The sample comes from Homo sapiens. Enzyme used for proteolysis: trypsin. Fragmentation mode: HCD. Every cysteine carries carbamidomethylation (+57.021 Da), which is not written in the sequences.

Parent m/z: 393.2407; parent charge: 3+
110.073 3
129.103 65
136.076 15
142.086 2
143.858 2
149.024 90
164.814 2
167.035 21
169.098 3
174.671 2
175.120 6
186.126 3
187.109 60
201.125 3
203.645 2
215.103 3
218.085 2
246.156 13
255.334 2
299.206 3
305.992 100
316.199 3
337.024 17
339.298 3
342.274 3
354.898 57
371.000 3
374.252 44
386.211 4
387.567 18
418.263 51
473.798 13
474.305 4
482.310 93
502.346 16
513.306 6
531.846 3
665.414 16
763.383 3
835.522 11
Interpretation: DVKGLYKKAR
Est. probability: 99%
Chemical formula: C53H92N16O14 | Calculated monoisotopic mass: 1176.6979 Da | Precursor mass error: +2.0 ppm | Explained intensity: 55% | Protein match: Bifunctional 3'-phosphoadenosine 5'-phosphosulfate synthase 1 (PAPSS1, O43252) | Residues: 169-178 | Protein's organism: Homo sapiens
Labelled peaks: 175.120 is y1 | 246.156 is y2 | 374.252 is y3 | 502.346 is y4 | 665.414 is y5 | 835.522 is y7 | 418.263 is y7^2 | 482.310 is y8^2 | 531.846 is y9^2 | 354.898 is y9^3 | 215.103 is b2 | 513.306 is b5 | 473.798 is y8-17^2 | 187.109 is a2 | 387.567 is prec-17^3 | 186.126 is internal-KG | 136.076 is Y immonium